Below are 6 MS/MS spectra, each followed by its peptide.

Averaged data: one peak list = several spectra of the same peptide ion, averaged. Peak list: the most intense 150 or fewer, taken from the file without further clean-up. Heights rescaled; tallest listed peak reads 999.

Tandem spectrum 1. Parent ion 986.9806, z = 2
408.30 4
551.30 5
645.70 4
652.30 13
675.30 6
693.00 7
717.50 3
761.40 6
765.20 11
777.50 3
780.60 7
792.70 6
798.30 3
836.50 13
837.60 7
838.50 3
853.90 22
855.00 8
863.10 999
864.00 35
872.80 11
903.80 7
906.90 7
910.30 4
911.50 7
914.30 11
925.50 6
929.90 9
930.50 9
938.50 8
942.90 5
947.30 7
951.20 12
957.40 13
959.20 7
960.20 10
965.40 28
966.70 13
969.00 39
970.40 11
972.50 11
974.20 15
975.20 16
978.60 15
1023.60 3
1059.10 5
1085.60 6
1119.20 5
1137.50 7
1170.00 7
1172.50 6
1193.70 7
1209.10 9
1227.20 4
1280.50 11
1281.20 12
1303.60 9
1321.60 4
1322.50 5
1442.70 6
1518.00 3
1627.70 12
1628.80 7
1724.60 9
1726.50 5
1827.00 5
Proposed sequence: FTPPSYSEVEALTEQFK
How sure: good, 90%
Mods: none
Calculated mass: 1971.9466 Da
Explained peaks: y8+ = 965.40; y15++ = 863.10; y15-H2O++ = 853.90

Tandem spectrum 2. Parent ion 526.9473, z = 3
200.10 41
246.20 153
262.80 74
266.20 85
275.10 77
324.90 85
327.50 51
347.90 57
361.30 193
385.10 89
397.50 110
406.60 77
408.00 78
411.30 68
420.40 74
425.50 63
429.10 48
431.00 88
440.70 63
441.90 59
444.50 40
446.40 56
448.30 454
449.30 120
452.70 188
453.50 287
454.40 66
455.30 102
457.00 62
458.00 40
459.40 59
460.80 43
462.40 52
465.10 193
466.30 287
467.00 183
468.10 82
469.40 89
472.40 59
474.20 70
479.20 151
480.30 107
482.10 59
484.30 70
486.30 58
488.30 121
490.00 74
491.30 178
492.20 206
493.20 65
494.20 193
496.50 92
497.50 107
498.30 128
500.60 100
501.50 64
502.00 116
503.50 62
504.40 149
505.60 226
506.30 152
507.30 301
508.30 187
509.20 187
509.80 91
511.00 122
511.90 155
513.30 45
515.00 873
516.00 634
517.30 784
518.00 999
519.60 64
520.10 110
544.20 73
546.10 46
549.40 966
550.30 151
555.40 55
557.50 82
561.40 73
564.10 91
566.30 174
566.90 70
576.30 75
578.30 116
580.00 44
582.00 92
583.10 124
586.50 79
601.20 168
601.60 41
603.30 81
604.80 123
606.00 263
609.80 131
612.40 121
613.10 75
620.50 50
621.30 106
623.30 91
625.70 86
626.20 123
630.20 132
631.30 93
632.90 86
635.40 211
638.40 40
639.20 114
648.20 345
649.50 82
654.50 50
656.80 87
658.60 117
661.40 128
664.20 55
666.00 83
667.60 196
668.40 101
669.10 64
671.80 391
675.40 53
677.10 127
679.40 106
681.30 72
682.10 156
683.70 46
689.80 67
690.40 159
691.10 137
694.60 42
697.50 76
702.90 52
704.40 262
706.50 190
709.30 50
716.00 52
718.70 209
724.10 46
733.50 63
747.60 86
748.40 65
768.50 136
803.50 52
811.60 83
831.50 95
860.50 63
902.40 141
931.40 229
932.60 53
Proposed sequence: AKPNIPFYVTSDAR
How sure: firm, 99%
Mods: none
Calculated mass: 1577.8202 Da
Explained peaks: y2+ = 246.20; y3+ = 361.30; y4+ = 448.30; y5+ = 549.40; y6+ = 648.20; y7+ = 811.60; y12++ = 690.40; b4+ = 411.30; b6+ = 621.30; b7+ = 768.50; b8++ = 466.30; b12++ = 667.60; y4+ iso1 = 449.30; y5+ iso1 = 550.30

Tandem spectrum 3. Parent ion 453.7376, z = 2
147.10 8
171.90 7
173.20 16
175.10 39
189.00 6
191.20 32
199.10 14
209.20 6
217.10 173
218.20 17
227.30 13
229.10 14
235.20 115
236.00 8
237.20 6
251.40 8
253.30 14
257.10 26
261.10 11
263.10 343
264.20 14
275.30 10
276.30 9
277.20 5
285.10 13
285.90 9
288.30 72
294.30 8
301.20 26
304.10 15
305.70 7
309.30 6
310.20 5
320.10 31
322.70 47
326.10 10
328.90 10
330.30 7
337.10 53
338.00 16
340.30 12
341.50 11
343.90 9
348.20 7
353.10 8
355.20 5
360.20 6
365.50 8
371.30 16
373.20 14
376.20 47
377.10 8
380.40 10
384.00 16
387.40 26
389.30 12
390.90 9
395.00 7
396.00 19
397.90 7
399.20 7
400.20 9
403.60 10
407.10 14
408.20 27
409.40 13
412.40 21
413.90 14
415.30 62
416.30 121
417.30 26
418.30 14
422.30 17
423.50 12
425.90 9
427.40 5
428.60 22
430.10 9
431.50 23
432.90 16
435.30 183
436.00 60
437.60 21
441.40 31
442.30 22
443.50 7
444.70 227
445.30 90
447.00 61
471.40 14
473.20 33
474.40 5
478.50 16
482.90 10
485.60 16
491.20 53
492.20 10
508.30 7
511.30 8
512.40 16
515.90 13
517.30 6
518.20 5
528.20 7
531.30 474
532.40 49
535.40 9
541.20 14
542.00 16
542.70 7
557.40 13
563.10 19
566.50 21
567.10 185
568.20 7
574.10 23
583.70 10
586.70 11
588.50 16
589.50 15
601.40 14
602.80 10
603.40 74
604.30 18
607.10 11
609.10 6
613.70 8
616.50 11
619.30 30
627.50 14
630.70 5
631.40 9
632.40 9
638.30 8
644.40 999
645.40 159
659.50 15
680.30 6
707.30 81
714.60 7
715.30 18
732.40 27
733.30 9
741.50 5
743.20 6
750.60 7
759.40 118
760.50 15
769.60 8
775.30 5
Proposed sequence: FDIDQLR
How sure: firm, 99%
Mods: none
Calculated mass: 905.4607 Da
Explained peaks: y1+ = 175.10; y2+ = 288.30; y3+ = 416.30; y4+ = 531.30; y5+ = 644.40; y5++ = 322.70; y6+ = 759.40; b2+ = 263.10; b3+ = 376.20; b4+ = 491.20; b5+ = 619.30; b6+ = 732.40; b4-H2O+ = 473.20; a2+ = 235.20; p-H2O++ = 444.70; b3+ iso1 = 377.10; y3+ iso1 = 417.30; b4-H2O+ iso1 = 474.40; b4+ iso1 = 492.20; y4+ iso1 = 532.40; y5+ iso1 = 645.40; b6+ iso1 = 733.30; y6+ iso1 = 760.50

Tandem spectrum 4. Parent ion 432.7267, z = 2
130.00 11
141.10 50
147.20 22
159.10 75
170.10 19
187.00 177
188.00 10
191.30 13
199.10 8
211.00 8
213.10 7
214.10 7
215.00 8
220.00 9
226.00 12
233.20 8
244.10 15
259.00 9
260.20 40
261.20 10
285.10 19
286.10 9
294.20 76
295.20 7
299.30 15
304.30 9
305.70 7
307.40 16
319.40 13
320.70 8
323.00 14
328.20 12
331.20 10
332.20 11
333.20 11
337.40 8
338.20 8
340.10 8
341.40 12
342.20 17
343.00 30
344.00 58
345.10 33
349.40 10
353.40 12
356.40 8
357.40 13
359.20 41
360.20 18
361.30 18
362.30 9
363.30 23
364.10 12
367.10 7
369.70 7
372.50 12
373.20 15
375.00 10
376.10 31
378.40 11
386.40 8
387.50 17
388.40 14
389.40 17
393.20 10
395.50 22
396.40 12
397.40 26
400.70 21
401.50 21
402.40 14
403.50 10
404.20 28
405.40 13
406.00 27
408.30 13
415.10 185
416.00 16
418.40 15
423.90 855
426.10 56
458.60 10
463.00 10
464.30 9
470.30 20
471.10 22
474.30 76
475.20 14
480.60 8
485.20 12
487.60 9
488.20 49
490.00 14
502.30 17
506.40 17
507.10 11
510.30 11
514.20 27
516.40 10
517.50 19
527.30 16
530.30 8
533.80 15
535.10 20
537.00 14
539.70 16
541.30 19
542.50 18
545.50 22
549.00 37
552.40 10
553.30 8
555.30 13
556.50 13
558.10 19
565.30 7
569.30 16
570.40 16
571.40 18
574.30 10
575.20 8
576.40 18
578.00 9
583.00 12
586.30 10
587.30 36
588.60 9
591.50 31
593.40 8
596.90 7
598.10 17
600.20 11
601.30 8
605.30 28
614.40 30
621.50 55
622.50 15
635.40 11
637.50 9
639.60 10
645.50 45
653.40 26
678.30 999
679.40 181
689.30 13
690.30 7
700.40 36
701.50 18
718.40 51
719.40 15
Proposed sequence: GEGFDVLK
How sure: firm, 99%
Mods: none
Calculated mass: 863.4389 Da
Explained peaks: y1+ = 147.20; y2+ = 260.20; y3+ = 359.20; y4+ = 474.30; y5+ = 621.50; y6+ = 678.30; b2+ = 187.00; b6+ = 605.30; b7+ = 718.40; b5-H2O+ = 488.20; b6-H2O+ = 587.30; b7-H2O+ = 700.40; a2+ = 159.10; p-H2O++ = 423.90; y4+ iso1 = 475.20; y5+ iso1 = 622.50; y6+ iso1 = 679.40; b7-H2O+ iso1 = 701.50; b7+ iso1 = 719.40

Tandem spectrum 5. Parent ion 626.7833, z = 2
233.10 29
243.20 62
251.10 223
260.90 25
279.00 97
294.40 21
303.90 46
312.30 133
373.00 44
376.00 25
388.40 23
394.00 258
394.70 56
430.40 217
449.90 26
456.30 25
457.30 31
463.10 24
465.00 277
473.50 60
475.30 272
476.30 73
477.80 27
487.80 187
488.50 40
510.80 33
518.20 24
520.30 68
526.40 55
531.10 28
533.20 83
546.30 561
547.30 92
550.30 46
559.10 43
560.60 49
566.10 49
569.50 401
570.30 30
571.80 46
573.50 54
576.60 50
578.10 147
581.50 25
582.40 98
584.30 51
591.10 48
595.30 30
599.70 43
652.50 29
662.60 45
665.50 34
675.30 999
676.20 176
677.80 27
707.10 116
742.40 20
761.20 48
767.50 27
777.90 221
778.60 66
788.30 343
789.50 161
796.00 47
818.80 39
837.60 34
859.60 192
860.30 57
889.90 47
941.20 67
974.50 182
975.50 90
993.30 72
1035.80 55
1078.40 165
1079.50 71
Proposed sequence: DYDALEAYHR
How sure: firm, 99%
Mods: none
Calculated mass: 1251.5520 Da
Explained peaks: y2+ = 312.30; y3+ = 475.30; y4+ = 546.30; y5+ = 675.30; y6+ = 788.30; y7+ = 859.60; y7++ = 430.40; y8+ = 974.50; y8++ = 487.80; y9++ = 569.50; b2+ = 279.00; b3+ = 394.00; b4+ = 465.00; b5+ = 578.10; b6+ = 707.10; b8+ = 941.20; b9+ = 1078.40; b2-H2O+ = 260.90; b3-H2O+ = 376.00; a2+ = 251.10; y3+ iso1 = 476.30; y4+ iso1 = 547.30; y5+ iso1 = 676.20; y8+ iso1 = 975.50; b9+ iso1 = 1079.50

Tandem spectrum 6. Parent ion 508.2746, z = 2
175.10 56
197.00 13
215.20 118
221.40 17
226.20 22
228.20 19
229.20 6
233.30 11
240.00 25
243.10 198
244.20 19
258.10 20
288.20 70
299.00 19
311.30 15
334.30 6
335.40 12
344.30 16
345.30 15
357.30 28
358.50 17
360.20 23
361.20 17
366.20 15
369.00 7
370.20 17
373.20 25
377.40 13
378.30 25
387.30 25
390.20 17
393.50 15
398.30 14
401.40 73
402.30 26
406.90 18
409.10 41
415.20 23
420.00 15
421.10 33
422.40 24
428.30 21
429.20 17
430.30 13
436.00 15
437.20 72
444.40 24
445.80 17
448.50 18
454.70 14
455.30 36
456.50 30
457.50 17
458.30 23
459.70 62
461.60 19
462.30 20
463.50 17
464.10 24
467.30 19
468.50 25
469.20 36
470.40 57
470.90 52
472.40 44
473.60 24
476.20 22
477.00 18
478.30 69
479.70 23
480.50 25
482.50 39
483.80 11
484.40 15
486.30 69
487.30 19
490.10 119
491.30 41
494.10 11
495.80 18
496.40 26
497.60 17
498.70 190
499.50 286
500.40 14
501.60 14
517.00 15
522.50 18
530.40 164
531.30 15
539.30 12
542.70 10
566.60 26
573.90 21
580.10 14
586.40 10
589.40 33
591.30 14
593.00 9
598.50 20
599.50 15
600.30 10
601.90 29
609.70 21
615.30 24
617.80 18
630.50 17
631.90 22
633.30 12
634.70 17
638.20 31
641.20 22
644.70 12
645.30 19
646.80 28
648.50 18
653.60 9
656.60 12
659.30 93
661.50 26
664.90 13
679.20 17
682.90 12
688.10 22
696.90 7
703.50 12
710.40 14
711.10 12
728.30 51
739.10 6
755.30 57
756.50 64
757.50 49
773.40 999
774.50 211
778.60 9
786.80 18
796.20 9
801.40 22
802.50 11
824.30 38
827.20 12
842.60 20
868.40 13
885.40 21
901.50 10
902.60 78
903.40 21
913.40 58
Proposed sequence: IENEEILR
How sure: firm, 99%
Mods: none
Calculated mass: 1014.5346 Da
Explained peaks: y1+ = 175.10; y2+ = 288.20; y3+ = 401.40; y4+ = 530.40; y5+ = 659.30; y6+ = 773.40; b2+ = 243.10; b3+ = 357.30; b4+ = 486.30; b5+ = 615.30; b6+ = 728.30; b4-NH3+ = 469.20; a2+ = 215.20; p-H2O++ = 499.50; y3+ iso1 = 402.30; b4+ iso1 = 487.30; y4+ iso1 = 531.30; y6+ iso1 = 774.50

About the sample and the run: The sample is from Schizosaccharomyces pombe. MS2 fragmentation method: CID. Low-resolution MS/MS; allow 0.5 m/z on fragment masses.